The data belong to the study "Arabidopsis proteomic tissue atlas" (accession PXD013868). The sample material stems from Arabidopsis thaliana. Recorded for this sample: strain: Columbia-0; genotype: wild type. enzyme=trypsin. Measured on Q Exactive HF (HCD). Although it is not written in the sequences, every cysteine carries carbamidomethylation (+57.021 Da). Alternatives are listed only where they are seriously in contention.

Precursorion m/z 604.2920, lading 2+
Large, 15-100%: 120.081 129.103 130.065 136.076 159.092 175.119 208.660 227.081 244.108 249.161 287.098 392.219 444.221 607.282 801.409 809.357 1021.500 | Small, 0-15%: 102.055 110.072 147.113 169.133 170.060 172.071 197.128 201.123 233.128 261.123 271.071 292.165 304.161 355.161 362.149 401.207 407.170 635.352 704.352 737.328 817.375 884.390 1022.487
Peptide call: WGYPVTAEER [high, 99%]
Modified residues: none | Molecular formula: C55H78N14O17 | Calculated mass: 1206.5669 Da | Error: +2.1 ppm | Intensity explained: 53% | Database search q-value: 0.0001 | Neutral mass: 1206.569 Da | Order taken from the database: P4-T6, A7-E8
Assignments: 102.055 -> imm(E); 136.076 -> imm(Y); 159.092 -> imm(W); 169.133 -> int(PV-CO); 175.119 -> y1; 197.128 -> int(PV); 201.123 -> int(VT); 233.128 -> int(YP-CO); 244.108 -> b2; 261.123 -> int(YP); 304.161 -> y2; 401.207 -> y7++; 407.170 -> b3; 704.352 -> b6; 801.409 -> y7; 1021.500 -> y9